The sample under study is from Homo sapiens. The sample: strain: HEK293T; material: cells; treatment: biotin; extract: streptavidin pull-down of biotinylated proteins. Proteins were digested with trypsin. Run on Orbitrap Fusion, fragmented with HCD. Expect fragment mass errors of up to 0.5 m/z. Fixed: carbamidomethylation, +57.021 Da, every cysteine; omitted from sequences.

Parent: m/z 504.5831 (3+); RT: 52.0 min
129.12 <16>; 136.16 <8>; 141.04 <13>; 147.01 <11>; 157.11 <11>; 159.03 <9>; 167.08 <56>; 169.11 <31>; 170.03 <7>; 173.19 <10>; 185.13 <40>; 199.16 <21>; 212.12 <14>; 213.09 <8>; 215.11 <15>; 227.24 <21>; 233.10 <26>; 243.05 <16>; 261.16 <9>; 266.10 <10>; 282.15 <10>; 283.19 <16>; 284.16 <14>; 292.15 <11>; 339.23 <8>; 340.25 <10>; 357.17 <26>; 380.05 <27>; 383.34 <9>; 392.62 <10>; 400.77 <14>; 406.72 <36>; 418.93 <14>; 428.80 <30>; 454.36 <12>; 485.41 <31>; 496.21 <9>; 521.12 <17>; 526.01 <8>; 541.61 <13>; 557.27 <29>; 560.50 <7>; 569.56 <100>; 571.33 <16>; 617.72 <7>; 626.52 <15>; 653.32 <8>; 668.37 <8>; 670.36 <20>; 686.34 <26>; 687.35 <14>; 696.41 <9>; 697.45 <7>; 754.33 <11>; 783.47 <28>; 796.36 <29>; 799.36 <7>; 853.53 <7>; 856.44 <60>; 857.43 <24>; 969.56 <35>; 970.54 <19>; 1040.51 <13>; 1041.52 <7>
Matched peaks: none
Best candidate: no peptide assigned
Measured neutral mass: 1510.727 Da